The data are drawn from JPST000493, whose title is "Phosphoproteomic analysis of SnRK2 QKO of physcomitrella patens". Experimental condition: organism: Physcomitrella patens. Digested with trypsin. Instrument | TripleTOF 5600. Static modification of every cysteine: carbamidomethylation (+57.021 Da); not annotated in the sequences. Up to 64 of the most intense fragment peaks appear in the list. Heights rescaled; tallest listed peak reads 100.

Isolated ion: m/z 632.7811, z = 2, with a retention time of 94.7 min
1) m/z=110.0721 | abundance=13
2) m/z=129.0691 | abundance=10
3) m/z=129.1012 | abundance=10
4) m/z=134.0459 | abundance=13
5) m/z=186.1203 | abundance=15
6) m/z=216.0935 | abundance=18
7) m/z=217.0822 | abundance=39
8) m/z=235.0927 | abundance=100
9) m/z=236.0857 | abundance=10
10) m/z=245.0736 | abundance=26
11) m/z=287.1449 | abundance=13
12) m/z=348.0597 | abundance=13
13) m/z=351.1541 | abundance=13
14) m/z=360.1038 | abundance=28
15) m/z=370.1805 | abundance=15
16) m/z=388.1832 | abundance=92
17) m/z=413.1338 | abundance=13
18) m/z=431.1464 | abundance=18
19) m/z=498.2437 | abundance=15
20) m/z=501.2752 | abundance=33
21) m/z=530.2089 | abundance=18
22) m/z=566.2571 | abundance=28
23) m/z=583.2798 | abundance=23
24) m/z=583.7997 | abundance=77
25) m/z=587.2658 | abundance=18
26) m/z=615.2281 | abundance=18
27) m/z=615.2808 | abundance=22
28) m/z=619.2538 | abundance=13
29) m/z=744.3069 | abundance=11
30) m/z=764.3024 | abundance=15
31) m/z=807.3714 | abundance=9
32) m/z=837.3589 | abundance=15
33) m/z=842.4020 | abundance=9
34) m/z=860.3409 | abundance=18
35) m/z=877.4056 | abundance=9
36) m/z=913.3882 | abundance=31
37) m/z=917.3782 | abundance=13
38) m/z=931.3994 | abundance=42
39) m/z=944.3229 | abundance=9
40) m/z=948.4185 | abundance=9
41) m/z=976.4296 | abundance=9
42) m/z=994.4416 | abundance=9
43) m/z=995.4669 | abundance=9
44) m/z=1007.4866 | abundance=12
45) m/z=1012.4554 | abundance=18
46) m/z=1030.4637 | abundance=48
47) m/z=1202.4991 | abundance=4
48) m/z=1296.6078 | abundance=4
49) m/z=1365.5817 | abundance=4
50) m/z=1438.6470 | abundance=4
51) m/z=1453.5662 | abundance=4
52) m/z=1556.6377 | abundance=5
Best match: TSQAIDEDAVTD
Probability correct: 99%
Alternative assignments: none in contention
Modifications: none
Calculated mass: 1263.5467 Da
Precursor mass error: +0.8 ppm
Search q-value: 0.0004
Specificity: one end was not made by the enzyme
Residues whose order the peaks leave open: T1-Q3, D6-A9
Labelled peaks: 134.0459 [y1], 235.0927 [y2], 764.3024 [y7], 948.4185 [y9], 388.1832 [b4], 501.2752 [b5], 931.3994 [b9], 1030.4637 [b10], 217.0822 [y2-H2O], 913.3882 [b9-H2O], 1012.4554 [b10-H2O], 360.1038 [int. DED]